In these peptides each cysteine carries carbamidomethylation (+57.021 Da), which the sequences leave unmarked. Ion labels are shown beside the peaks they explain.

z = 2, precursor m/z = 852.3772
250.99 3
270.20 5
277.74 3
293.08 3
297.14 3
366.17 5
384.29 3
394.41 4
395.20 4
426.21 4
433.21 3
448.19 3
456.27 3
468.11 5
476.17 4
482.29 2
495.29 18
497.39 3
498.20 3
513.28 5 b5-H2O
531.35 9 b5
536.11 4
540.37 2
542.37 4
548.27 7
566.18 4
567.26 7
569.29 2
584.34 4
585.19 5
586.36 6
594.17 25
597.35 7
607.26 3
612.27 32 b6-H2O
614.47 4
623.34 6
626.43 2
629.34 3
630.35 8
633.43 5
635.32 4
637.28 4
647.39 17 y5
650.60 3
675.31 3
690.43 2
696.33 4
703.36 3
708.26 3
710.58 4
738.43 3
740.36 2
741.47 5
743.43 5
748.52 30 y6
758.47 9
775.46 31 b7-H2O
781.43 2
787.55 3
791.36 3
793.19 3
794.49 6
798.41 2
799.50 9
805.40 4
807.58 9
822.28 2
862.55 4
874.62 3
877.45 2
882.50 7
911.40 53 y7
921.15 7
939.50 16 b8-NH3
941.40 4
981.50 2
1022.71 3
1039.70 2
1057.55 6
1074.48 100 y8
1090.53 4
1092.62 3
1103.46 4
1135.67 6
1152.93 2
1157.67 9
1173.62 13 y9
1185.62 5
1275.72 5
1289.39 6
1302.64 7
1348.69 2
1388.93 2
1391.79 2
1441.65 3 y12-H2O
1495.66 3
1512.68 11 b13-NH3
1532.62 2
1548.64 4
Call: EDANTVYYTDEDIR (confidence 0.99)
Modifications: none
Molecular formula: C72H106N18O30
Explained intensity: 45%
Backbone bonds with an ion: 5 of 13
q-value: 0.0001
Order not shown by the fragments: E1-T5, D10-R14

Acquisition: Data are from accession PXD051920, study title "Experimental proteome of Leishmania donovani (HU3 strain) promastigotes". Origin (species): Leishmania donovani. The sample: strain: HU3; material: promastigote cells; time: mid-logarithmic growth phase; medium: RPMI with 10% fetal bovine serum and hemin. Enzyme used for proteolysis: trypsin. The spectra were recorded on LTQ Orbitrap Velos. Low-resolution MS/MS; allow 0.5 m/z on fragment masses.